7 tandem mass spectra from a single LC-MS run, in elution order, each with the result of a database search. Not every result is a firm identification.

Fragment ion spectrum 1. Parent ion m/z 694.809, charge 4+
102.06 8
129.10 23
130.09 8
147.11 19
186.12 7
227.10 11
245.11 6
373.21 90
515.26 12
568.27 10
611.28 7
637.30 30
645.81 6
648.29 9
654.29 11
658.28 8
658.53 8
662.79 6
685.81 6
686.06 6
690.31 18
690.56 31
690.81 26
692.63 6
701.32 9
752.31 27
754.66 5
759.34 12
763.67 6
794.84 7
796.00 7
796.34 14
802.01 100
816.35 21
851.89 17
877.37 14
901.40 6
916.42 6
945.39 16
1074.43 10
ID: SSEVQDPDSEGQNRMPTDQC[+57.0215]SPALK, probability 60% or another sequence or form, probability 40%
What each peak is: 102.06 imm E, 129.10 y1-H2O, 130.09 y1-NH3, 147.11 y1, 568.27 y15+++, 611.28 y16+++, 690.31 precursor-H2O++++, 690.56 precursor-H2O++++ iso1, 690.81 precursor-H2O++++ iso2, 851.89 y15++, 901.40 y8-NH3, 916.42 y16++

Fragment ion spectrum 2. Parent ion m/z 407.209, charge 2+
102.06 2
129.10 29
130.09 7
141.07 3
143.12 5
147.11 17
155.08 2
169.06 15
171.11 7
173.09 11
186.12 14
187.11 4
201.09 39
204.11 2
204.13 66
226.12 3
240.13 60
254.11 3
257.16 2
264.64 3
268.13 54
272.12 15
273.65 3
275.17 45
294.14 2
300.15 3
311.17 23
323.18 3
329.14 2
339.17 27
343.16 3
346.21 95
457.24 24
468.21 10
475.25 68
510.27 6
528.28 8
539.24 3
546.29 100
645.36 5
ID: [-17.0265]-QGVAEAAGK, probability 99%
Modifications: cyclisation to pyroglutamate on the N-terminus; Calculated mass: 812.4028 Da; From protein: Alpha-synuclein (SNCA, P37840); Order taken from the database: Q1-G2
What each peak is: 102.06 imm E, 129.10 y1-H2O, 130.09 y1-NH3, 141.07 a2, 143.12 int(VA-CO), 147.11 y1, 169.06 b2, 171.11 int(VA), 173.09 int(AE-CO), 186.12 y2-H2O, 187.11 y2-NH3, 201.09 int(AE), 204.13 y2, 240.13 a3, 254.11 int(AEA-H2O), 257.16 y3-H2O, 264.64 y6-H2O++, 268.13 b3, 272.12 int(AEA), 273.65 y6++, 275.17 y3, 300.15 int(VAE), 311.17 a4, 323.18 y7++, 329.14 int(EAAG), 339.17 b4, 343.16 int(AEAA), 346.21 y4, 457.24 y5-H2O, 468.21 b5, 475.25 y5, 528.28 y6-H2O, 539.24 b6, 546.29 y6, 645.36 y7

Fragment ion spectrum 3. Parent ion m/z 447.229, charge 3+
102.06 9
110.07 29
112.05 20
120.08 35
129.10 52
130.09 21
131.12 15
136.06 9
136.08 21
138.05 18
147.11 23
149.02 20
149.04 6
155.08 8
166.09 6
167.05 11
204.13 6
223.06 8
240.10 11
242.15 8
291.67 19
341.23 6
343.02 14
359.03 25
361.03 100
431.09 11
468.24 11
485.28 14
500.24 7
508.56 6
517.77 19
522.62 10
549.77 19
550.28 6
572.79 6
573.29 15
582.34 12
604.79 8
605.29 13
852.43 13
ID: LQVM[+15.9949]ANSRNYK, probability 90%
Modifications: oxidation on M4; Calculated mass: 1338.6714 Da; From protein: Lysine--tRNA ligase (KARS1, Q15046); Order taken from the database: L1-Q2, A5-Y10
What each peak is: 129.10 y1-H2O, 130.09 y1-NH3, 136.08 imm Y, 147.11 y1, 242.15 b2, 468.24 y8-CH4SO++, 500.24 y8++, 517.77 y9-CH4SO++, 549.77 y9++, 604.79 y10-H2O++, 605.29 y10-NH3++, 852.43 y7

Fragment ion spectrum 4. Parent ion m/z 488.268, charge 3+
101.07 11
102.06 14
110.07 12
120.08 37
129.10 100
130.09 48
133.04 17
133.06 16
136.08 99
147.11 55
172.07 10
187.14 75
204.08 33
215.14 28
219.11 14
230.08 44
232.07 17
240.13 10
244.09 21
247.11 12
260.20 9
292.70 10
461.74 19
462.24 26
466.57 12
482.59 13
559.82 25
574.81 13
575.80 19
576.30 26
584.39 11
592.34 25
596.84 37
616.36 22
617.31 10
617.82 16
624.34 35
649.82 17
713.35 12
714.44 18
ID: C[+57.0215]ALFEKPRLSNK, probability 90%
Modifications: carbamidomethylation on C1; Calculated mass: 1461.7762 Da; From protein: Unconventional myosin-Va (MYO5A, Q9Y4I1); Order taken from the database: C1-A2, F4-N11
What each peak is: 102.06 imm E, 120.08 imm F, 129.10 y1-H2O, 130.09 y1-NH3, 133.04 a1, 147.11 y1, 204.08 a2, 232.07 b2, 482.59 precursor-NH3+++, 559.82 y9++, 616.36 y10++

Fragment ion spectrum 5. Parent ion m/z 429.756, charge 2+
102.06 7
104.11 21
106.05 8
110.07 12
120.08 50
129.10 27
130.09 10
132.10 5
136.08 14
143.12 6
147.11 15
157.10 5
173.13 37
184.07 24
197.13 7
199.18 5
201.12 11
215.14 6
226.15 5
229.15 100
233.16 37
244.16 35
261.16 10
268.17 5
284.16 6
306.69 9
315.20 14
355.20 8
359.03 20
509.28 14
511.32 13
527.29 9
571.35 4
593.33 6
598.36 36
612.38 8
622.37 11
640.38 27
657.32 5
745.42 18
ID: EIRQLLS, probability 95%
Modifications: none; Calculated mass: 857.4971 Da; From protein: Protein transport protein Sec24C (SEC24C, P53992); Order taken from the database: E1-Q4
What each peak is: 102.06 a1, 106.05 y1, 201.12 y2-H2O, 215.14 a2, 509.28 b4-H2O, 527.29 b4, 598.36 y5-H2O, 612.38 a5, 622.37 b5-H2O, 640.38 b5

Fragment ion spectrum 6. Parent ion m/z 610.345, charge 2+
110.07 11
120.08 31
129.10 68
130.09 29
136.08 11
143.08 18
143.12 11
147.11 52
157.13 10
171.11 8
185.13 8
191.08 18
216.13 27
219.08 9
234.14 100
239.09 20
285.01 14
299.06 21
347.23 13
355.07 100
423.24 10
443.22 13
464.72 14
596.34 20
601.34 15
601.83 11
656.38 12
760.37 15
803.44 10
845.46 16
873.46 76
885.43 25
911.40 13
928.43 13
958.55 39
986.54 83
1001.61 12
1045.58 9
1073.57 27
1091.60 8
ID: SMGQRLSLISK, probability 99%
Modifications: none; Calculated mass: 1218.6754 Da; From protein: Trifunctional enzyme subunit beta, mitochondrial (HADHB, P55084); Order taken from the database: S1-M2, G3-L8
What each peak is: 129.10 y1-H2O, 130.09 y1-NH3, 147.11 y1, 191.08 a2, 216.13 y2-H2O, 219.08 b2, 234.14 y2, 347.23 y3, 601.34 precursor-H2O++, 601.83 precursor-NH3++, 845.46 a8, 873.46 b8, 958.55 a9, 986.54 b9, 1001.61 y9, 1045.58 a10, 1073.57 b10

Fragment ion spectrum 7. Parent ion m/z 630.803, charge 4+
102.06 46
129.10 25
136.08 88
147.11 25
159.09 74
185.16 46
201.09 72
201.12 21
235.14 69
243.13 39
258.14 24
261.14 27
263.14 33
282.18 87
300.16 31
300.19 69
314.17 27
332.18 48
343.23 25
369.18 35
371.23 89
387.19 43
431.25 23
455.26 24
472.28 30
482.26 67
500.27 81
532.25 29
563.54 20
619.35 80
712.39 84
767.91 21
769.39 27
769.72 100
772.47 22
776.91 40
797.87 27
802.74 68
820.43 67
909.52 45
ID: VYTC[+57.0215]NNESEWSQIHENIIRK, probability 90%
Modifications: carbamidomethylation on C4; Calculated mass: 2519.1863 Da; From protein: Dedicator of cytokinesis protein 3 (DOCK3, Q8IZD9); Order taken from the database: V1-Y2, T3-E7, S11-I13, E15-R19
What each peak is: 102.06 imm E, 129.10 y1-H2O, 136.08 imm Y, 147.11 y1, 159.09 imm W, 235.14 a2, 263.14 b2, 455.26 y7++, 619.35 y10++, 712.39 y11++, 767.91 y12-H2O++, 772.47 y6, 776.91 y12++, 820.43 y13++, 909.52 y7

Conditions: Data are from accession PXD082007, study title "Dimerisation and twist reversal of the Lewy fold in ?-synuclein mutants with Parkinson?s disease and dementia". The material is from Homo sapiens. Digestion protease: trypsin. Fragmentation technique: HCD.